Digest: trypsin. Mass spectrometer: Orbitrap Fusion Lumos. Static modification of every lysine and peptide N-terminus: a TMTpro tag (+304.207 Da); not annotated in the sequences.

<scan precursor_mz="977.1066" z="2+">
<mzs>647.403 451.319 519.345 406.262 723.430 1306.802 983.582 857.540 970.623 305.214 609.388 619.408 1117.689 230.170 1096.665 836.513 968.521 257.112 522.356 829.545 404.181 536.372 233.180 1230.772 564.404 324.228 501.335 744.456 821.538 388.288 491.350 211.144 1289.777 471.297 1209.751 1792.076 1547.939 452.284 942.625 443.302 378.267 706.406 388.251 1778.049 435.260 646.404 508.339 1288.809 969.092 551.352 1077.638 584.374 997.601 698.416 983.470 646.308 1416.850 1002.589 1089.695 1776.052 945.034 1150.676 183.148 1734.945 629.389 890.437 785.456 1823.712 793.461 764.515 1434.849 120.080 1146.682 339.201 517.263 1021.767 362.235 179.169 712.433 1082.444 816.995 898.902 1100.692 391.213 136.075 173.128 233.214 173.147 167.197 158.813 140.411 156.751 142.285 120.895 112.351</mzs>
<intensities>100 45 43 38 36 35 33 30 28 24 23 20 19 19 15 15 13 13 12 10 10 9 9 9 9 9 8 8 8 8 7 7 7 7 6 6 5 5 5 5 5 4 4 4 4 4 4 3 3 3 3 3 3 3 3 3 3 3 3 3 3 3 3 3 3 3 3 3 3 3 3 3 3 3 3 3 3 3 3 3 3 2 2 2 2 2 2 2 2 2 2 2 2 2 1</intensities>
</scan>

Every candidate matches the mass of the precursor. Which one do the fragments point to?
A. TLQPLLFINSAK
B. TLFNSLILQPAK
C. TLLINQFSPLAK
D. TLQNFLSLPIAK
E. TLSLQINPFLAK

Candidate A. Matched b and y ions: 19 for A, 7 for B, 6 for C, 8 for D and 6 for E.

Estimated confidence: 0.99
Annotation: 120.080 imm(F); 183.148 PL-CO internal; 211.144 PL internal; 305.214 intact tag; 324.228 PLL internal; 339.201 LQP internal; 378.267 a1; 406.262 b1; 451.319 y1; 452.284 LQPL internal; 471.297 PLLF internal; 491.350 a2; 501.335 b2-H2O; 519.345 b2; 522.356 y2; 609.388 y3; 619.408 a3; 629.389 b3-H2O; 647.403 b3; 706.406 y4-NH3; 723.430 y4; 744.456 b4; 829.545 a5; 836.513 y5; 857.540 b5; 942.625 a6; 970.623 b6; 983.582 y6; 1089.695 a7; 1096.665 y7; 1117.689 b7; 1209.751 y8; 1230.772 b8; 1289.777 y9-NH3; 1306.802 y9; 1416.850 y10-H2O; 1434.849 y10; 1547.939 y11